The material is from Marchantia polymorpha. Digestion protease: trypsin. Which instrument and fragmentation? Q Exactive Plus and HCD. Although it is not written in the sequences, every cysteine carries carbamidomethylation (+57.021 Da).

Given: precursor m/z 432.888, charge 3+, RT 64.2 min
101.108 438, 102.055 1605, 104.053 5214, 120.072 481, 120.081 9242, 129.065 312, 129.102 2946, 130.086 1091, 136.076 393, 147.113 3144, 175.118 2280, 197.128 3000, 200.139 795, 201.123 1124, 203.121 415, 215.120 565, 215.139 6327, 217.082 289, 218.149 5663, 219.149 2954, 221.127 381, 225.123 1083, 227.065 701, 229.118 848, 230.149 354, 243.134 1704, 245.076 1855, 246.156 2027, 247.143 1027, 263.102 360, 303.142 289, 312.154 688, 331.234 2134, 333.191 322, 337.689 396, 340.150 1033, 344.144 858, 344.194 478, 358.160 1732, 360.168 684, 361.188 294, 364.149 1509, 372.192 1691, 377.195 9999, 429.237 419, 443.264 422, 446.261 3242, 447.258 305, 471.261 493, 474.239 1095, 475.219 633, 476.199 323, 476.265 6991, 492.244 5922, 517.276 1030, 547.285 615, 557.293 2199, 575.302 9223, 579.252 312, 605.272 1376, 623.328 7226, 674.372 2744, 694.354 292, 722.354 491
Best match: KTFDMVEDIAK (99%)
Chemical formula: C57H93N13O19S
Matched intensity: 57%
Bond coverage: 8 of 10
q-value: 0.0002
Peak assignments: immonium F 120.08, y5 575.30, b4 492.24, y2 218.15, immonium M 104.05, y4 446.26, y1 147.11, y1-18 129.10, y6 674.37, y5-18 557.29, y3 331.23, internal-ED 245.08, internal-EDI 358.16, immonium E 102.06, internal-TFD 364.15, b5-18 605.27, y2-17 201.12, b4-18 474.24, y1-17 130.09, internal-EDI-18 340.15, internal-VED 344.14, internal-VE 229.12, y2-18 200.14, internal-ED-18 227.07, b4-17 475.22, y4-17^2+ 215.12, b6 722.35, a1 101.11, y4-17 429.24, y6^2+ 337.69, internal-FD 263.10, b2 230.15, a6 694.35, b5-18^2+ 303.14, internal-ED-28 217.08